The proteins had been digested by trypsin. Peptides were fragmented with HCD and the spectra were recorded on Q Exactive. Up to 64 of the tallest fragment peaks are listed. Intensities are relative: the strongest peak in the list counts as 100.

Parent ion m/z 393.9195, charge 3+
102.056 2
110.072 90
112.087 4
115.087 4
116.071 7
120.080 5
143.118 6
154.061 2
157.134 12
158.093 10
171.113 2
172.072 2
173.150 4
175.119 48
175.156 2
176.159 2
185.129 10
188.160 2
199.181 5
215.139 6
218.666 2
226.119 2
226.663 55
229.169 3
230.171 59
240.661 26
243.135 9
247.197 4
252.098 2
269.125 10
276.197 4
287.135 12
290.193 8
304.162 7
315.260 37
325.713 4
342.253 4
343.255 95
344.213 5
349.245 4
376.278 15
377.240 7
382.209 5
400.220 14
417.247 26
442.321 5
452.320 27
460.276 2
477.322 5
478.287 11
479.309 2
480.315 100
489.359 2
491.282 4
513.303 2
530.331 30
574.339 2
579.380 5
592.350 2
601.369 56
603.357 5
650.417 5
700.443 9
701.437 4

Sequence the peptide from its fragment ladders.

A precursor at m/z 393.9195 with charge 3+ means a neutral mass of 1178.737 Da.

Reading the y ions from the C-terminus, with water plus a proton (19.018) as the start:
y1 175.119: +156.101 = R
y2 304.162: +129.043 = E
y3 417.247: +113.085 = L/I
y4 530.331: +113.084 = L/I
y5 601.369: +71.038 = A
y6 700.443: +99.074 = V
Difference between MH+ and the last y ion: 479.30 = a mass that would fit H + L/I, after taking off the terminal +229.16

b-ion ladder, read starting at the N-terminus, from a single proton (1.007):
b1 343.255: +342.248 = L/I with the terminal +229.16
b2 480.315: +137.060 = H
b3 579.380: +99.065 = V
b4 650.417: +71.037 = A

For the matched peptide, [+229.1629]-LHVAILER, the calculated mass is 1178.734 Da. These steps cannot tell L from I.

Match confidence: very high
Peak labels:
102.056,immonium E
110.072,immonium H
112.087,immonium R-17
143.118,int. VA-28
157.134,int. AI-28
158.093,y1-17
171.113,int. VA
175.119,y1
185.129,int. AI
215.139,int. LE-28
230.171,tag ion
240.661,b2(2+)
243.135,int. LE
287.135,y2-17
290.193,b3(2+)
304.162,y2
315.260,a1
325.713,b4(2+)
343.255,b1
400.220,y3-17
417.247,y3
452.320,a2
480.315,b2
513.303,y4-17
530.331,y4
579.380,b3
601.369,y5
650.417,b4
700.443,y6